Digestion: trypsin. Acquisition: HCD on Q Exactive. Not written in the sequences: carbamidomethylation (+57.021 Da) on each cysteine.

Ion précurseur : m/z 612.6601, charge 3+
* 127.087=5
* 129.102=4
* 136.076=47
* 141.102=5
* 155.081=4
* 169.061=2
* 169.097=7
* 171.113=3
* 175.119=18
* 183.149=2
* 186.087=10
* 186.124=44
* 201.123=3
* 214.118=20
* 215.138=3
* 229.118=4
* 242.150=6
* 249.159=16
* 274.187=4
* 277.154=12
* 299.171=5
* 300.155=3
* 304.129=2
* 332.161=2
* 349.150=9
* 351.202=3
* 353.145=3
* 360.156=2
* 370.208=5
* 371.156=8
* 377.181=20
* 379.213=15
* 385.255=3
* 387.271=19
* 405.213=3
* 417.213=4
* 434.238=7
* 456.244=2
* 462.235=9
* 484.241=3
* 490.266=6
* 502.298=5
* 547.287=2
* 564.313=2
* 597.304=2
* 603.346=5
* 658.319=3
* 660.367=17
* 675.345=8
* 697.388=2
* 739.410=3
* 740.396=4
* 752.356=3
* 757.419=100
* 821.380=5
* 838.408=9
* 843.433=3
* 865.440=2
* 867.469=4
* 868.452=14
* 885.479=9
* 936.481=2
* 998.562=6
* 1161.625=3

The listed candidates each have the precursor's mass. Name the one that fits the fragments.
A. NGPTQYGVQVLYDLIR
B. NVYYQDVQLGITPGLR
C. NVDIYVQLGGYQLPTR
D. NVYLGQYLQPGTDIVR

Best fit: D
Matches (b and y ions) = 1 for A, 3 for B, 2 for C and 17 for D.

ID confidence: 99%
Peak assignments: 175.119 [y1]; 274.187 [y2]; 387.271 [y3]; 502.298 [y4]; 603.346 [y5]; 660.367 [y6]; 757.419 [y7]; 379.213 [y7^2]; 885.479 [y8]; 998.562 [y9]; 1161.625 [y10]; 214.118 [b2]; 377.181 [b3]; 490.266 [b4]; 547.287 [b5]; 675.345 [b6]; 838.408 [b7]; 739.410 [y7-18]; 740.396 [y7-17]; 370.208 [y7-18^2]; 867.469 [y8-18]; 868.452 [y8-17]; 434.238 [y8-18^2]; 360.156 [b3-17]; 658.319 [b6-17]; 821.380 [b7-17]; 186.124 [a2]; 127.087 [internal PG-28]; 155.081 [internal PG]; 171.113 [internal LG]; 186.087 [internal GQ]; 201.123 [internal DI-28]; 229.118 [internal DI]; 242.150 [internal LQ]; 249.159 [internal YL-28]; 277.154 [internal YL]; 299.171 [internal LGQ]; 349.150 [internal GQY]; 371.156 [internal PGTD]; 405.213 [internal QYL]; 462.235 [internal YLGQ]; 484.241 [internal PGTDI]; 136.076 [immonium Y]